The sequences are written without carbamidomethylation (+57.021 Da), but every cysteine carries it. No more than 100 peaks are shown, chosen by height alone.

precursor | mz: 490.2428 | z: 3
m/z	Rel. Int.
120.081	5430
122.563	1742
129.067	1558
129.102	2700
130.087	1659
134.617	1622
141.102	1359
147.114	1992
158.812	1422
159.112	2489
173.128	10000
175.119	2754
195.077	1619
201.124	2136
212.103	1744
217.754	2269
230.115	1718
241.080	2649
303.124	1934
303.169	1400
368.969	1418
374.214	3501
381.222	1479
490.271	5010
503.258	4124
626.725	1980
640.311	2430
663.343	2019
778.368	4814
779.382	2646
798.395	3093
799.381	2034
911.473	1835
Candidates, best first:
#1 QENSVISAHEAAGR, probability 0.90
Molecular formula: C59H97N21O23
Theoretical neutral mass: 1467.7066 Da
Error: -0.0 ppm
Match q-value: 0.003
Source protein: Sphingolipid long chain base-responsive protein PIL1 (KXV57_007191, A0A229XT78)
Organism: Aspergillus fumigatus
Ions assigned: 503.26: y5, 374.21: y4, 798.40: y8, 175.12: y1, 241.08: b2-17, 640.31: y6, 911.47: y9, 230.12: a2

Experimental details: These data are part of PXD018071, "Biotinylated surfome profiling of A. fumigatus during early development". The sample was taken from Aspergillus fumigatus CEA10. Sample conditions: strain: CEA10; extract: SDS buffer extract. Peptides were generated by digestion with trypsin. Measured on Q Exactive HF.